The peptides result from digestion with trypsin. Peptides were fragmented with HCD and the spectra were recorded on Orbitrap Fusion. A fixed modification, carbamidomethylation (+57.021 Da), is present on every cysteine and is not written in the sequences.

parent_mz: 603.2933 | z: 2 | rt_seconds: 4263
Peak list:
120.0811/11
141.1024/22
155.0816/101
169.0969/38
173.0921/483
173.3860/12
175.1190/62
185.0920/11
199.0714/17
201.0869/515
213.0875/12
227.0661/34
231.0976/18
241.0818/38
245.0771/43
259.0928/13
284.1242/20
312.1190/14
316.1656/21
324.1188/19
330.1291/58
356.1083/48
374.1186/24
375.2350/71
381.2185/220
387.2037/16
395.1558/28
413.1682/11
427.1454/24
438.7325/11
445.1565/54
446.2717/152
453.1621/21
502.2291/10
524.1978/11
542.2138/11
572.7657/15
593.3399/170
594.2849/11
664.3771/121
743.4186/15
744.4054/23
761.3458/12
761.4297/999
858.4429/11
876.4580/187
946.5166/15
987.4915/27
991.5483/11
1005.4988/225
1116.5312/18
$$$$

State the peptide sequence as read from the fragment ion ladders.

The precursor, m/z 603.2933 with charge state 2+, has neutral mass 1204.572 Da.

Here is the y series, read from the C-terminus and starting from water plus a proton (19.018):
y1 175.1190: +156.1012 = R
y3 375.2350: +200.1160 = possibly L/I + S, or T + V (order not shown)
y4 446.2717: +71.0367 = A
y5 593.3399: +147.0682 = F
y6 664.3771: +71.0372 = A
y7 761.4297: +97.0526 = P
y8 876.4580: +115.0283 = D
y9 1005.4988: +129.0408 = E
From the last y ion to the intact peptide (MH+): 200.08 = possibly A + E (order not shown)

Reading from the N-terminal end, the b series starts at a proton (1.007):
b2 201.0869: +200.0796 = possibly A + E (order not shown)
b3 330.1291: +129.0422 = E
b4 445.1565: +115.0274 = D
b5 542.2138: +97.0573 = P

Together the steps give <200.0796>EDPAFA<200.1160>R, with each open stretch written as its mass.

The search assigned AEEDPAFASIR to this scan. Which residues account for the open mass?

- AE: calculated 200.080, observed 200.0796
- SI: calculated 200.116, observed 200.1160
Peptide mass: 1204.572 Da (calculated).

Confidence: near certain
Fragment matches:
- immonium F, 120.08
- int PA-CO, 141.10
- int PA, 169.10
- a2, 173.09
- y1, 175.12
- int DP-CO, 185.09
- b2, 201.09
- int DP, 213.09
- int ED-H2O, 227.07
- int EE-CO, 231.10
- int EE-H2O, 241.08
- int ED, 245.08
- int EE, 259.09
- int DPA, 284.12
- b3-H2O, 312.12
- int PAF, 316.17
- b3, 330.13
- int EED-H2O, 356.11
- int EED, 374.12
- y3, 375.24
- y7++, 381.22
- int PAFA, 387.20
- int EDPA, 413.17
- b4-H2O, 427.15
- y8++, 438.73
- b4, 445.16
- y4, 446.27
- b5-H2O, 524.20
- b5, 542.21
- y5, 593.34
- precursor-H2O++, 594.28
- y6, 664.38
- y7-H2O, 743.42
- y7-NH3, 744.41
- y7, 761.43
- y8-H2O, 858.44
- y8, 876.46
- y9-H2O, 987.49
- y9, 1005.50
- y10-H2O, 1116.53